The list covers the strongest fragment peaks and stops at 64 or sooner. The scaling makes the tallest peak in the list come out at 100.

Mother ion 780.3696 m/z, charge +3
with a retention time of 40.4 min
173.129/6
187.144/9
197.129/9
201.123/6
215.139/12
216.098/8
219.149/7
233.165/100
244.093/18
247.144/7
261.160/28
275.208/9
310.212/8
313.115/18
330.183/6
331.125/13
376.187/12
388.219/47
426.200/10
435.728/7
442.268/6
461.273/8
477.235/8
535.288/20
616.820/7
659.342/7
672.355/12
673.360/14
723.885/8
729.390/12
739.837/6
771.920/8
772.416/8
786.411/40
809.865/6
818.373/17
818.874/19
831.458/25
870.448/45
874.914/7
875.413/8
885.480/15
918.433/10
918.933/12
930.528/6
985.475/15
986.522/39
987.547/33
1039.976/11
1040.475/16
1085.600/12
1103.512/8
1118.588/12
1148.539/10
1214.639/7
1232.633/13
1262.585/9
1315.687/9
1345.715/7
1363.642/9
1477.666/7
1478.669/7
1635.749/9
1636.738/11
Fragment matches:
mz,ion
388.219,y(4)+
535.288,y(5)+
870.448,y(8)+
435.728,y(8)++
985.475,y(9)+
1148.539,y(10)+
1262.585,y(11)+
1477.666,y(13)+
1635.749,y(15)+
818.373,y(15)++
874.914,y(16)++
918.433,y(17)++
1039.976,y(19)++
261.160,b(2)+
376.187,b(3)+
809.865,y(15)-NH3++
233.165,a(2)+
173.129,int SI-CO
201.123,int SI
216.098,int QS
244.093,int DQ
313.115,int DQS-H2O
331.125,int DQS
818.874,y(15)++ isotope
875.413,y(16)++ isotope
918.933,y(17)++ isotope
1040.475,y(19)++ isotope
1478.669,y(13)+ isotope
1636.738,y(15)+ isotope
Possible sequences:
1. FIDQSISANTNYDPTHFPSGK	99%
Formula: C104H151N27O35 | Precursor mass error: +0.2 ppm | Bond coverage: 12 of 20 | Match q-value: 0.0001 | Source protein: Ribonucleoside-diphosphate reductase (nrdA, A0A6L9JM42) | Position in protein: 688-708 | Observed mass: 2338.087 Da
Probably co-isolated: ITLNMGVGEAIADKK/2 at m/z 780.43, with b(2)+ 215.139, y(2)+ 275.208, b(4)+ 442.268, y(4)+ 461.273, b(7)+ 729.390, b(8)+ 786.411, y(8)+ 831.458, y(9)+ 930.528, y(10)+ 987.547, y(11)+ 1118.588, y(12)+ 1232.633, y(13)+ 1345.715

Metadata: This sample is of Photorhabdus laumondii origin. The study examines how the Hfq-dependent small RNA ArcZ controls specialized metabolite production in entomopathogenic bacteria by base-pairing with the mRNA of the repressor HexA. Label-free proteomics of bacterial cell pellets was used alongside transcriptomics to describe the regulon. Peptides were produced with trypsin as the protease. Measured on Q Exactive.